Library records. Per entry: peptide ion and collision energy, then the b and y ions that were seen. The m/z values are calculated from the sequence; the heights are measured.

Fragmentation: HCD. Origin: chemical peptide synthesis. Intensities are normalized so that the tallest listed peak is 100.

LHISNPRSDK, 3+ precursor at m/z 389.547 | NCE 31
147.113, 78% [y1]
251.150, 100% [b2]
358.688, 17% [y6(2+)]
402.204, 40% [y7(2+)]
458.746, 51% [y8(2+)]
505.273, 13% [y4]
527.275, 37% [y9(2+)]
602.326, 36% [y5]
716.369, 14% [y6]
803.401, 58% [y7]
916.485, 16% [y8]

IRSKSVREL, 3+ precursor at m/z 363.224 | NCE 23
132.102, 4% [y1]
243.163, 19% [b4(2+)]
270.192, 8% [b2]
286.679, 24% [b5(2+)]
302.177, 14% [y5(2+)]
357.224, 100% [b3]
366.224, 3% [y6(2+)]
409.740, 3% [y7(2+)]
414.264, 5% [b7(2+)]
417.246, 44% [y3]
478.785, 11% [b8(2+)]
485.319, 55% [b4]
487.791, 94% [y8(2+)]
516.314, 48% [y4]
603.346, 82% [y5]

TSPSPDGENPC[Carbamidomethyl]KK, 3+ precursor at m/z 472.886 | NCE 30
147.113, 19% [y1]
189.087, 29% [b2]
266.649, 4% [y4(2+)]
416.703, 6% [y7(2+)]
474.216, 6% [y8(2+)]
522.743, 100% [y9(2+)]
532.291, 11% [y4]
566.259, 39% [y10(2+)]
614.785, 51% [y11(2+)]
646.334, 5% [y5]
658.301, 9% [y12(2+)]
832.398, 9% [y7]
947.425, 4% [y8]
1044.478, 15% [y9]
1131.510, 4% [y10]

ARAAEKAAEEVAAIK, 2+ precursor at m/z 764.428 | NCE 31
147.113, 42% [y1]
228.146, 7% [b2]
260.197, 45% [y2]
331.234, 31% [y3]
370.220, 5% [b4]
402.271, 20% [y4]
449.741, 7% [b9(2+)]
499.262, 22% [b5]
501.340, 16% [y5]
514.262, 19% [b10(2+)]
563.796, 25% [b11(2+)]
599.315, 49% [b12(2+)]
627.357, 11% [b6]
630.382, 6% [y6]
634.833, 100% [b13(2+)]
691.375, 33% [b14(2+)]
698.394, 14% [b7]
769.432, 13% [b8]
898.474, 16% [b9]
1027.517, 20% [b10]
1126.585, 15% [b11]
1197.622, 18% [b12]
1268.659, 36% [b13]
1300.711, 7% [y13]
1381.743, 16% [b14]

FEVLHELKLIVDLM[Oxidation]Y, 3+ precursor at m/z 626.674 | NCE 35
182.081, 100% [y1]
277.118, 62% [b2]
329.117, 24% [y2]
376.187, 22% [b3]
442.201, 4% [y3]
489.271, 3% [b4]
498.779, 7% [b8(2+)]
555.321, 25% [b9(2+)]
611.863, 18% [b10(2+)]
626.330, 38% [b5]
626.846, 4% [y10(2+)]
661.398, 10% [b11(2+)]
718.911, 67% [b12(2+)]
755.372, 19% [b6]
775.453, 13% [b13(2+)]
868.456, 25% [b7]
996.551, 8% [b8]
1109.635, 9% [b9]
1222.719, 4% [b10]
1321.788, 3% [b11]
1436.815, 3% [b12]

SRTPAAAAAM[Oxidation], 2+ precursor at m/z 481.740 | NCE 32
166.053, 100% [y1]
237.090, 35% [y2]
292.661, 3% [b6(2+)]
308.127, 4% [y3]
328.180, 10% [b7(2+)]
345.188, 2% [b3]
363.698, 4% [b8(2+)]
379.165, 1% [y4]
513.278, 5% [b5]
584.315, 16% [b6]
655.352, 36% [b7]
726.389, 44% [b8]
797.426, 32% [b9]

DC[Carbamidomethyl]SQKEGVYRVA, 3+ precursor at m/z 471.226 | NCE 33
189.123, 4% [y2]
254.648, 4% [y4(2+)]
276.065, 33% [b2]
304.182, 2% [y5(2+)]
345.224, 17% [y3]
363.097, 3% [b3]
374.650, 1% [b6(2+)]
397.214, 1% [y7(2+)]
461.261, 24% [y8(2+)]
491.155, 2% [b4]
508.288, 100% [y4]
525.291, 5% [y9(2+)]
568.807, 28% [y10(2+)]
607.356, 13% [y5]
648.822, 3% [y11(2+)]
664.378, 59% [y6]
793.420, 36% [y7]
805.315, 6% [b7]
921.515, 13% [y8]